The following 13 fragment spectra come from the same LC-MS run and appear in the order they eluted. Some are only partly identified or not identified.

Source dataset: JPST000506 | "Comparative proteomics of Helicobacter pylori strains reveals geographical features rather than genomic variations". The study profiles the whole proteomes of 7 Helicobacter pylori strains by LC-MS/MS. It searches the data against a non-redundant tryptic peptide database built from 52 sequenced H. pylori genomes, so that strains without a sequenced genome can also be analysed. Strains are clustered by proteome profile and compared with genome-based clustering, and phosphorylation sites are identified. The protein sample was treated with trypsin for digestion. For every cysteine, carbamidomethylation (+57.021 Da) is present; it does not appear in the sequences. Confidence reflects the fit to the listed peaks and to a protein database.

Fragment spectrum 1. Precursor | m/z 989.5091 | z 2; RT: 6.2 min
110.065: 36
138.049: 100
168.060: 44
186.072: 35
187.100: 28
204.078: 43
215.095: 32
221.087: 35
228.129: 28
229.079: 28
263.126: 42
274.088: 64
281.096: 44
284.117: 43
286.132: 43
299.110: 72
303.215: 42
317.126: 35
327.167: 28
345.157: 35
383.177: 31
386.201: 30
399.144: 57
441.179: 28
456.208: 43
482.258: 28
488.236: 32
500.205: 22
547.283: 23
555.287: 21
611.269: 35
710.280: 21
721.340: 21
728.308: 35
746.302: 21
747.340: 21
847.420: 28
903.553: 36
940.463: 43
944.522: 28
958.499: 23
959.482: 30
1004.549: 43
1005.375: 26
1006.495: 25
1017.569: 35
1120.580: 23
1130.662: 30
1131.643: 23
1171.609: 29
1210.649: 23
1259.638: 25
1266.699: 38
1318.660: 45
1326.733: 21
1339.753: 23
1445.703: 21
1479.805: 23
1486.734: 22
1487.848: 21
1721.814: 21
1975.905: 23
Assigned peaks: -
Call: none found

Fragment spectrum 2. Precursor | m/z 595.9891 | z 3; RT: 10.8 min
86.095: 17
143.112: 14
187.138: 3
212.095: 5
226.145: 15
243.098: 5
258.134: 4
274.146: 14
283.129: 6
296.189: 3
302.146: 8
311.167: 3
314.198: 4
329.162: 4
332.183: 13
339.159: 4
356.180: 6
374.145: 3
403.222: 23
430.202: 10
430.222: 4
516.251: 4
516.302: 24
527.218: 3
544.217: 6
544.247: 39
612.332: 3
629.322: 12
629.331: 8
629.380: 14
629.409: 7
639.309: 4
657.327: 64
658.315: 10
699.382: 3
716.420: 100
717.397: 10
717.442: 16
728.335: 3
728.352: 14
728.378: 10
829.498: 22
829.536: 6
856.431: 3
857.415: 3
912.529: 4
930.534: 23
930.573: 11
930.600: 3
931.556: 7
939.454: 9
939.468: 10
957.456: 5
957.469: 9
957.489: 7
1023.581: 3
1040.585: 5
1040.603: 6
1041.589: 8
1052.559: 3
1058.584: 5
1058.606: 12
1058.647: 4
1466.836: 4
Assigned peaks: -
Call: unknown

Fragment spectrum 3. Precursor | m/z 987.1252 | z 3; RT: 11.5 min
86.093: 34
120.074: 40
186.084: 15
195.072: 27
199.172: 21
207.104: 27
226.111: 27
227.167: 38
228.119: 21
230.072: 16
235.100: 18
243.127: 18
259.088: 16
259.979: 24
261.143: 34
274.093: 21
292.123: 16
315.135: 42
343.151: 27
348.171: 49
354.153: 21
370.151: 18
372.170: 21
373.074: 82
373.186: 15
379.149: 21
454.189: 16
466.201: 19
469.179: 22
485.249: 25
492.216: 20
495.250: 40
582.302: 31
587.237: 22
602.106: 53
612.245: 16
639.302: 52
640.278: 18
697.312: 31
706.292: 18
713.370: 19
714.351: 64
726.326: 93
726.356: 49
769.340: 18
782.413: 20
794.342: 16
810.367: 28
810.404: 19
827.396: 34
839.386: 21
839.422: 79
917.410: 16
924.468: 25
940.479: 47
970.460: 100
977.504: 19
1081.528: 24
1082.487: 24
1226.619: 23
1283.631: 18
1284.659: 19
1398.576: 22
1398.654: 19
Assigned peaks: -
Call: no confident match

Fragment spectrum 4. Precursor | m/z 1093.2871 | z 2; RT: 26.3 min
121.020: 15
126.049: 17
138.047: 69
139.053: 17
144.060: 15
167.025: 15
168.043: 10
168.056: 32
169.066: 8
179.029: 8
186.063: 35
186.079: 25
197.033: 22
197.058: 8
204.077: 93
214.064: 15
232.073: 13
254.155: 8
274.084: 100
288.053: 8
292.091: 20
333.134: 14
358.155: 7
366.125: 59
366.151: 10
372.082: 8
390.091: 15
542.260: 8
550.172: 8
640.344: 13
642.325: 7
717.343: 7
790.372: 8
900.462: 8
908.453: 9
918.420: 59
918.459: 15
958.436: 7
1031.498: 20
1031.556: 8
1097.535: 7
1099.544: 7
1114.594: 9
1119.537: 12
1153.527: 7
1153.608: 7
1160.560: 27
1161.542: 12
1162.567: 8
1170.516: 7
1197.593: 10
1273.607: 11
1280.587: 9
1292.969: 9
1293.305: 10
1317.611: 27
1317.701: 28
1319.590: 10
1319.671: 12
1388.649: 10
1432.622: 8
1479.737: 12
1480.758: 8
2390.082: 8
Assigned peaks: -
Call: unassigned

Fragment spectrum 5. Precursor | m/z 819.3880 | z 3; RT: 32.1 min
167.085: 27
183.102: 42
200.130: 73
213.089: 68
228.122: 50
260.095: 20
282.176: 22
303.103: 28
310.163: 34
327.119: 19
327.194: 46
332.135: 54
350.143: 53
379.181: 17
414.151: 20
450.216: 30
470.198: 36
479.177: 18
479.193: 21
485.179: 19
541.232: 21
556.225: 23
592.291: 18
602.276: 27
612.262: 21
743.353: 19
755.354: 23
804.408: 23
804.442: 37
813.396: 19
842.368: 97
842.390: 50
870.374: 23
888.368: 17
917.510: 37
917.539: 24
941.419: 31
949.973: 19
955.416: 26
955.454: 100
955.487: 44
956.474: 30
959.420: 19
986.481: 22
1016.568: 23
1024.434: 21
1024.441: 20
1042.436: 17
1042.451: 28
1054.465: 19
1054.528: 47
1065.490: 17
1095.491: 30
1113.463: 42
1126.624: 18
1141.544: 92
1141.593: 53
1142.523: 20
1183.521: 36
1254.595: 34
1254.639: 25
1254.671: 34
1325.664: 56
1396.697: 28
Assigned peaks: y10 1141.59; y11 1254.67; b2 213.09; y17-17^2+ 956.47; b10-18 1113.46; precursor-18^3+ 813.40
Call: DPLDSMAQLCALYKQAAFSAQK
ID confidence: 0.55
Not ruled out: other (0.45)

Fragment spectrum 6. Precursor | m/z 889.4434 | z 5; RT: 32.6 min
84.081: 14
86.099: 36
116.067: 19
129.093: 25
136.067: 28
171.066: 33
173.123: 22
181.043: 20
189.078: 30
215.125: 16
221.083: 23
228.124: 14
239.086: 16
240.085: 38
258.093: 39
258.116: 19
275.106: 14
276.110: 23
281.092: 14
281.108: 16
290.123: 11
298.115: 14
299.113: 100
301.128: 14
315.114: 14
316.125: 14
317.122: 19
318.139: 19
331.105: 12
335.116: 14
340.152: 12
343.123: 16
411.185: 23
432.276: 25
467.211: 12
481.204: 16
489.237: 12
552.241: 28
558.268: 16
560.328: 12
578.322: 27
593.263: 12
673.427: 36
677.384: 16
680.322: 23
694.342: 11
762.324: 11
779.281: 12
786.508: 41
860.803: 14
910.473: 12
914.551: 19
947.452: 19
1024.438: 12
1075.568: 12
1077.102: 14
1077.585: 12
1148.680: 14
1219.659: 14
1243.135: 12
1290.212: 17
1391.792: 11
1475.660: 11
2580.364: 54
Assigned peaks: y4 432.28; y6 673.43; y7 786.51; y8 914.55; y10 1148.68; y18^2+ 1075.57; y22 2580.36; y22^3+ 860.80; immonium K-17 84.08; immonium L/I 86.10
Call: STSITCSFNNLSIGYFAVMSIENM[Oxidation]KKLNQAYQILQTALK
ID confidence: 0.45
Not ruled out: STSITCSFNNLSIGYFAVM[Oxidation]SIENMKKLNQAYQILQTALK (0.10); other (0.45)
The peaks do not settle the modification site.

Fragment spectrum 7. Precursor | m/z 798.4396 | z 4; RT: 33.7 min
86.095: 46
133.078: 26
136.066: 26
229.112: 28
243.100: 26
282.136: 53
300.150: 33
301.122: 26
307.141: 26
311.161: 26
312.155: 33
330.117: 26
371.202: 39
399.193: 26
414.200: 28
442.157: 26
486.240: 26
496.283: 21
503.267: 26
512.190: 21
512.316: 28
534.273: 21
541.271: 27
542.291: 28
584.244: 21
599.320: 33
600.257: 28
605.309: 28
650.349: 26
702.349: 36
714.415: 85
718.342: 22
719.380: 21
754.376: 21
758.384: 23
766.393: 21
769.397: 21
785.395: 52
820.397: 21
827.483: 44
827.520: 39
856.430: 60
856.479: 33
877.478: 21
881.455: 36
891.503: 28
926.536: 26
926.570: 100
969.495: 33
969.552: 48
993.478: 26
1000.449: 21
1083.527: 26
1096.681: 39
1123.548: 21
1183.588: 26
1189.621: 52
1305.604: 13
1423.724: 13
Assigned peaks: -
Call: none found

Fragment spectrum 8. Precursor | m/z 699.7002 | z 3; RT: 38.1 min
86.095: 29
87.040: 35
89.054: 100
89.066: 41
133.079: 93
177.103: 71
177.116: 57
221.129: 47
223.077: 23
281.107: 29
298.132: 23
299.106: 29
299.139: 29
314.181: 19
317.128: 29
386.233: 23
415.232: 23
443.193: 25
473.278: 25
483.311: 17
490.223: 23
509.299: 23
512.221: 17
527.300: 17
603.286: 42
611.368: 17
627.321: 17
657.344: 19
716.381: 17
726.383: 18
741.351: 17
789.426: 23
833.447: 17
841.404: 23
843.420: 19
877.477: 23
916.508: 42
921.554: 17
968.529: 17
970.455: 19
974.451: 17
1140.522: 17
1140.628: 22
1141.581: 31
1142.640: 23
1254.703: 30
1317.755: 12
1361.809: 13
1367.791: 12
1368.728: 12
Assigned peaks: y5 603.29; y6 716.38; b4^2+ 221.13; b10^2+ 527.30; b12^2+ 627.32; immonium L/I 86.10
Call: RIGNLNQAVSEAKIGHFDK
ID confidence: 0.50
Not ruled out: other (0.50)

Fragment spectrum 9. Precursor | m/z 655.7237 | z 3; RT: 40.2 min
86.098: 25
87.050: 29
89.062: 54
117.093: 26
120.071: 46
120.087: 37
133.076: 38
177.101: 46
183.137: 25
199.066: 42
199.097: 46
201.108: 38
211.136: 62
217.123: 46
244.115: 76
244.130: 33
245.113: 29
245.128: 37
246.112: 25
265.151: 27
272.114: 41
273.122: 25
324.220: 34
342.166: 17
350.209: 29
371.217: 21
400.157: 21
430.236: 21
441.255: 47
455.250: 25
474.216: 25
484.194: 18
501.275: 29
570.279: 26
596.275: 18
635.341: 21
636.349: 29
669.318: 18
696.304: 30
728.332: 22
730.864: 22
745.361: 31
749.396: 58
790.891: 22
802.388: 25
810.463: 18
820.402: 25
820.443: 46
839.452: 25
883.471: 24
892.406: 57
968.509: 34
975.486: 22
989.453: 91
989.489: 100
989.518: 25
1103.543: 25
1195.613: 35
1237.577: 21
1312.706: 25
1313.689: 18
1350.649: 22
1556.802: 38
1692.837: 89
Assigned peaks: -
Call: unknown

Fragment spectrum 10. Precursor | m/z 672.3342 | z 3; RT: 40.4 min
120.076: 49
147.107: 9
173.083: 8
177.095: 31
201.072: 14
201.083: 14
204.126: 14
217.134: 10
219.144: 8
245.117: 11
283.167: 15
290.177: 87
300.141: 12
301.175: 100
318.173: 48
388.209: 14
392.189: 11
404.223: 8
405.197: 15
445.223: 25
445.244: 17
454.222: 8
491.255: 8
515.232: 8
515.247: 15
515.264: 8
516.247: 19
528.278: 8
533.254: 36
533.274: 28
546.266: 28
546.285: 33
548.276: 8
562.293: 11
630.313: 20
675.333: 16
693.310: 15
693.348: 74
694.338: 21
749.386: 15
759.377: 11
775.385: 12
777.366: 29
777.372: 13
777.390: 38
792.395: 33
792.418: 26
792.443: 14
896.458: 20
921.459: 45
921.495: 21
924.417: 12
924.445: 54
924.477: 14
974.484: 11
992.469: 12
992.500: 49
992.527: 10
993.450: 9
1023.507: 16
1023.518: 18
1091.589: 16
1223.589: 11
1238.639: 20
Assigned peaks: y4 546.29; y8 974.48; y4-18 528.28; b9-18 1023.52
Call: HGFKQTQTLIAEDELER
ID confidence: 0.25
Not ruled out: other (0.75)

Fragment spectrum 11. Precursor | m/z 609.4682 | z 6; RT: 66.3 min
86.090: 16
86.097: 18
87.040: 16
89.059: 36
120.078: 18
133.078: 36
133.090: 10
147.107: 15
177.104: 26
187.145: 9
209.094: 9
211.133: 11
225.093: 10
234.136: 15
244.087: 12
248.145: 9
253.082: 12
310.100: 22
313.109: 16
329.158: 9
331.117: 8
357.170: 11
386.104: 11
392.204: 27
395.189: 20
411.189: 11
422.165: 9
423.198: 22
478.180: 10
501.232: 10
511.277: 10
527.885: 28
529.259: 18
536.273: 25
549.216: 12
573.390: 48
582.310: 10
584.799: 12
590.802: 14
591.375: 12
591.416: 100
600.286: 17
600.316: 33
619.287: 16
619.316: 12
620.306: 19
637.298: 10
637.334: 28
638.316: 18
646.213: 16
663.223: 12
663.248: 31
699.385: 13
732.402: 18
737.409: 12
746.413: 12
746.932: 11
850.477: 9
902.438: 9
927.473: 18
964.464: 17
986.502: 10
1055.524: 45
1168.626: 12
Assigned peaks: y6 600.32; y7 699.39; y9 927.47; y12 1168.63; b4 423.20; b5 536.27; b6 637.33; y6-18 582.31; b6-18 619.32; b7-18 732.40; immonium L/I 86.10; immonium F 120.08
Call: DHGLLTIVDNTFATPYCQNPLLLGADIVAHSGTK
ID confidence: 0.60
Not ruled out: other (0.40)

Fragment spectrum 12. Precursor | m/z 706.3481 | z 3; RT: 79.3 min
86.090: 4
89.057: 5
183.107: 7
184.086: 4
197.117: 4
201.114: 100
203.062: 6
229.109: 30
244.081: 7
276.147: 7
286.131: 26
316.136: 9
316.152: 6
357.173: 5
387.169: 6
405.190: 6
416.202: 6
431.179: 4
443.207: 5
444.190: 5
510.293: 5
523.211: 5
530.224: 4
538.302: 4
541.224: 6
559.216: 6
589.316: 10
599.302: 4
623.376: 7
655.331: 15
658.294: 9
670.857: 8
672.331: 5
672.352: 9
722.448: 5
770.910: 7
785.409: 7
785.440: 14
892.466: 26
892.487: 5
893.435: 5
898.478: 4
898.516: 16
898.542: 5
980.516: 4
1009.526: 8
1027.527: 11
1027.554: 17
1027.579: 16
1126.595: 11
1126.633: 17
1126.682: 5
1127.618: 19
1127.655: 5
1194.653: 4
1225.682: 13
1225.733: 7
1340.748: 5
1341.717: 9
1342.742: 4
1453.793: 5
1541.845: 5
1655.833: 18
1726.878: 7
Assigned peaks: -
Call: not identified

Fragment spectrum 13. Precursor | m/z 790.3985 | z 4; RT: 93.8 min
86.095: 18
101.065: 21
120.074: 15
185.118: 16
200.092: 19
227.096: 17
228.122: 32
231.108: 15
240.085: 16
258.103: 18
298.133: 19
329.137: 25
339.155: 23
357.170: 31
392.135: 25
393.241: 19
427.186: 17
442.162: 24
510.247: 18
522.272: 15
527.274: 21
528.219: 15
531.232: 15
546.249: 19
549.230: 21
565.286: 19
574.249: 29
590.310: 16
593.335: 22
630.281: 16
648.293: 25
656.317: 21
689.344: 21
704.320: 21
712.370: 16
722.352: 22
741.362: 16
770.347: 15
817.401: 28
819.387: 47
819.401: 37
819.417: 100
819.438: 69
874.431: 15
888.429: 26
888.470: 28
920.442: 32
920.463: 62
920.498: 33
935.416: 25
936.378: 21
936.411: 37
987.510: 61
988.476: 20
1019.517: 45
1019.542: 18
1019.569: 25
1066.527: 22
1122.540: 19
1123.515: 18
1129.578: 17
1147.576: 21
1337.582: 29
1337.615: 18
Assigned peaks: y3 393.24; y5 593.34; y6 722.35; y7 819.42; y8 920.46; y9 1019.54; y10 1147.58; b6 689.34; b7 817.40; b8 888.43; b9 987.51; y10-18 1129.58; y10-18^2+ 565.29; internal-PEAEF 574.25; immonium L/I 86.10
Call: ALFEDIQAVIAEQLNVDAAQVTPEAEFVK
ID confidence: 0.90
Precursor mass error: -16.9 ppm; Bonds covered: 11 of 28